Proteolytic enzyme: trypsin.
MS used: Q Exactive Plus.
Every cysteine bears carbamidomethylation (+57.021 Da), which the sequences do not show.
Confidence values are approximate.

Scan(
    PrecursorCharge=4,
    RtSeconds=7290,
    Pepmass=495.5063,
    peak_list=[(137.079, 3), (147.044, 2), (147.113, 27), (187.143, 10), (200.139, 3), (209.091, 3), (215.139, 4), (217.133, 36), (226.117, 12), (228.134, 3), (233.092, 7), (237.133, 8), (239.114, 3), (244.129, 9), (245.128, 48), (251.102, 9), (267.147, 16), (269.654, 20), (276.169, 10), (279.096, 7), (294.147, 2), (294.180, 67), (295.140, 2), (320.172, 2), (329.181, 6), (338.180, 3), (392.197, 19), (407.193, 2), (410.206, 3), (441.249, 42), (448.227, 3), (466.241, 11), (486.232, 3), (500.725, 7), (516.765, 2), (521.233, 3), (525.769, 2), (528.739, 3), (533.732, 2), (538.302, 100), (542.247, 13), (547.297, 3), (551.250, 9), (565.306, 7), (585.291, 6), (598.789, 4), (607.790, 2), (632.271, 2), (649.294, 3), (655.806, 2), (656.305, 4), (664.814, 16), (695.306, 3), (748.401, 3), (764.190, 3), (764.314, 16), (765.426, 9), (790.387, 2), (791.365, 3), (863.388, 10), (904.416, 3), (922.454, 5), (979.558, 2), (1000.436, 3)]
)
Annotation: 147.113 -> y1 | 294.180 -> y2 | 441.249 -> y3 | 538.302 -> y4 | 269.654 -> y4++ | 765.426 -> y6 | 979.558 -> y8 | 279.096 -> b2 | 407.193 -> b3 | 521.233 -> b4 | 649.294 -> b5 | 764.314 -> b6 | 863.388 -> b7 | 1000.436 -> b8 | 500.725 -> b8++ | 551.250 -> b9++ | 607.790 -> b10++ | 664.814 -> b11++ | 276.169 -> y2-H2O | 748.401 -> y6-NH3 | 632.271 -> b5-NH3 | 542.247 -> b9-H2O++ | 598.789 -> b10-H2O++ | 655.806 -> b11-H2O++ | 656.305 -> b11-NH3++ | 251.102 -> a2 | 187.143 -> int(TI-CO) | 200.139 -> int(IN-CO) | 215.139 -> int(TI) | 217.133 -> int(PF-CO) | 228.134 -> int(IN) | 237.133 -> int(VH) | 239.114 -> int(HT) | 244.129 -> int(DK) | 245.128 -> int(PF) | 320.172 -> int(VHT-H2O) | 329.181 -> int(TIN) | 338.180 -> int(VHT) | 392.197 -> int(PFF) | 466.241 -> int(HTIN) | 486.232 -> int(DKNQ)
Peptide matches:
1) YDKNQDVHTINLPFFK (very high, 99%)
Modifications: none
Calculated monoisotopic mass: 1977.9949 Da
Mass error: +0.6 ppm
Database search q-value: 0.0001
Residues whose order the peaks leave open: Y1-D2